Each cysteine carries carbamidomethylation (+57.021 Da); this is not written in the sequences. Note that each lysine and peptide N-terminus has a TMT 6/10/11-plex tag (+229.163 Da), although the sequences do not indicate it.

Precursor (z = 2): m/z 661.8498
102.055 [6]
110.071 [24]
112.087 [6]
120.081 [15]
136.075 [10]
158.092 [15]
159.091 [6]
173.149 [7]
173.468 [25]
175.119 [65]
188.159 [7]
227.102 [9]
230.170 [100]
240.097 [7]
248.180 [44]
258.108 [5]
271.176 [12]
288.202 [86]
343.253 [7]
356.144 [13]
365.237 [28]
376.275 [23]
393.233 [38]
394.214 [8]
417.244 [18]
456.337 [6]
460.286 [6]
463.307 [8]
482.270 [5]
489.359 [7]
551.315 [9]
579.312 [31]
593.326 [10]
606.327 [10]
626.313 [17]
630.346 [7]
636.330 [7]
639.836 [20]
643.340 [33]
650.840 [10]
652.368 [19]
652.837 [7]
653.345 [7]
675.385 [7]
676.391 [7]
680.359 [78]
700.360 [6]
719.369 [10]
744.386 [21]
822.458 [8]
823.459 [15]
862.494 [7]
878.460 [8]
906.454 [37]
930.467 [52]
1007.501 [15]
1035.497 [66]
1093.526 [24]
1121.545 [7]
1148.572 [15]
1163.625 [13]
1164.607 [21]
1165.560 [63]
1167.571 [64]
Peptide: YWTPEELR [confident, 99%]
Chemical formula: C59[13C]4H92N13[15N]O17; Error: -1.4 ppm; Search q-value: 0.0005; Protein match: Putative heme binding protein (CTHT_0015300, G0S1Y5); Protein positions: 202-209; Precursor neutral mass: 1321.685 Da
Fragment assignments:
  102.055 immonium E
  112.087 immonium R-NH3
  136.075 immonium Y
  158.092 y1-NH3
  159.091 immonium W
  175.119 y1
  227.102 int. PE
  230.170 intact tag
  271.176 y2-NH3
  288.202 y2
  356.144 int. PEE
  365.237 a1
  393.233 b1
  417.244 y3
  551.315 a2
  579.312 b2
  626.313 y5-NH3
  643.340 y5
  652.368 a3
  680.359 b3
  744.386 y6
  878.460 a5
  906.454 b5
  930.467 y7
  1007.501 a6
  1035.497 b6
  1148.572 b7

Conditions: Sample species: Thermochaetoides thermophila. The sample: strain: CGMCC 3.17990; material: mycelium; medium: CCM medium; time: 3 days growth; temperature: 30, 50 and 55 °C mixed in one TMT set; fraction: 16. Proteins were cut into peptides with trypsin. Setup: Q Exactive Plus, HCD.